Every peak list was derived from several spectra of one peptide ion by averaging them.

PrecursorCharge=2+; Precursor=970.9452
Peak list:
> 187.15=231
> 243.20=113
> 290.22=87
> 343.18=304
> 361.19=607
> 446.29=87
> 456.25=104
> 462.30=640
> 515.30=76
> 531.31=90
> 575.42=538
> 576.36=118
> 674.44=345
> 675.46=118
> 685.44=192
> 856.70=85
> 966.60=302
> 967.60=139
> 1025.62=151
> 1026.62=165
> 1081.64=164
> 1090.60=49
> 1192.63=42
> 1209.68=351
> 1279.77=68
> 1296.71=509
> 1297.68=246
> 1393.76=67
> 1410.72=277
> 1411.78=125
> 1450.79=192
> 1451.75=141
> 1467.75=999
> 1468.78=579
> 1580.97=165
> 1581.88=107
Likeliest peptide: SSGEIGNSENYEVITADR
Match confidence: 99%
Could also be: none
PTMs: none
Order taken from the database: S1-E4, E9-N10, Y11-E12, T15-A16, D17-R18
Labelled peaks: 290.22 (y2), 343.18 (b4-H2O), 361.19 (b4 or y3), 446.29 (a5), 456.25 (b5-H2O), 462.30 (y4), 531.31 (b6), 575.42 (y5), 576.36 (y5 13C), 674.44 (y6), 675.46 (y6 13C), 966.60 (y8), 967.60 (y8 13C), 1192.63 (y10-NH3), 1209.68 (y10), 1279.77 (y11-NH3), 1296.71 (y11), 1297.68 (y11 13C), 1393.76 (y12-NH3), 1410.72 (y12), 1411.78 (y12 13C), 1450.79 (y13-NH3), 1451.75 (y13-NH3 13C), 1467.75 (y13), 1468.78 (y13 13C), 1580.97 (y14), 1581.88 (y14 13C)

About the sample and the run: Taxon: Zea mays. Acquired with HCD fragmentation. Low-resolution MS/MS; allow 0.5 m/z on fragment masses.